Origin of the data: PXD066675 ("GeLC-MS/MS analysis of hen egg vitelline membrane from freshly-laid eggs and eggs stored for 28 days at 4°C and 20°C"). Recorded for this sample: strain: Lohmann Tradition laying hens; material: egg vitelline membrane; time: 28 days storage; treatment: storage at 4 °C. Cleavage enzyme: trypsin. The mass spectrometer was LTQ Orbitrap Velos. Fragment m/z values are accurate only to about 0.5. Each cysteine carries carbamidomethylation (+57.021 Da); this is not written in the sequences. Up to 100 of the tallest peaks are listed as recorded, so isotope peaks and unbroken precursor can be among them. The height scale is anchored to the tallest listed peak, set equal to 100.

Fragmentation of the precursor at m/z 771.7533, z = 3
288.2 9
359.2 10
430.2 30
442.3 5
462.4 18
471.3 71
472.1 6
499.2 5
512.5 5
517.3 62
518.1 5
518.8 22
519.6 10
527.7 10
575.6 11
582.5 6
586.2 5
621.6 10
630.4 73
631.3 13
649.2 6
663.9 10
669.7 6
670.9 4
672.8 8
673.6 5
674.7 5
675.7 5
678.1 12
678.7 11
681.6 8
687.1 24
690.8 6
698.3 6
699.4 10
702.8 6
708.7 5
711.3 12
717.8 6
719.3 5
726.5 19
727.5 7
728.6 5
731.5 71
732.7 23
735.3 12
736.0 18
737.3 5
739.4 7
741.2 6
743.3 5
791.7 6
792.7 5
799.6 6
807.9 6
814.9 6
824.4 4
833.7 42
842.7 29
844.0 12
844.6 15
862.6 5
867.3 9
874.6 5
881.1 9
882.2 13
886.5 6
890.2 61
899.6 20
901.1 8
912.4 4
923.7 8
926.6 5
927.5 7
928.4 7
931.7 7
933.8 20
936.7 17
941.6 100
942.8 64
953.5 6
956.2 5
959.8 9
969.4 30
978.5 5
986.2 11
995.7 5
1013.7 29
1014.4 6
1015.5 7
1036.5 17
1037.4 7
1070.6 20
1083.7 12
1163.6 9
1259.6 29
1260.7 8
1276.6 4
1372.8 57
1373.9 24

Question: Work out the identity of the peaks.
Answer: 288.2 y2, 359.2 y3, 430.2 y4, 517.3 y5, 630.4 y6, 731.5 y7, 844.6 y8, 941.6 y9, 527.7 y10(2+), 807.9 y14(2+), 936.7 y17(2+), 986.2 y18(2+), 442.3 b4, 699.4 b7, 862.6 b8, 1015.5 b9, 1259.6 b11, 1372.8 b12, 687.1 b12(2+), 735.3 b13(2+), 842.7 b15(2+), 1013.7 b19(2+), 1070.6 b20(2+), 923.7 y9-18, 678.1 b12-18(2+), 833.7 b15-18(2+), 890.2 b16-18(2+), 471.3 y9(2+) or a5, 726.5 y13(2+) or b13-18(2+), 631.3 y6+i, 732.7 y7+i, 942.8 y9+i, 1260.7 b11+i, 1373.9 b12+i

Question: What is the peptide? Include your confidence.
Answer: ITQVGSLYH(ox)EDLPITLSAALR
Match confidence: 0.90
Next best: none close

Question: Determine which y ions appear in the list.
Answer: y2, y3, y4, y5, y6, y7, y8, y9, y10, y14, y17 and y18.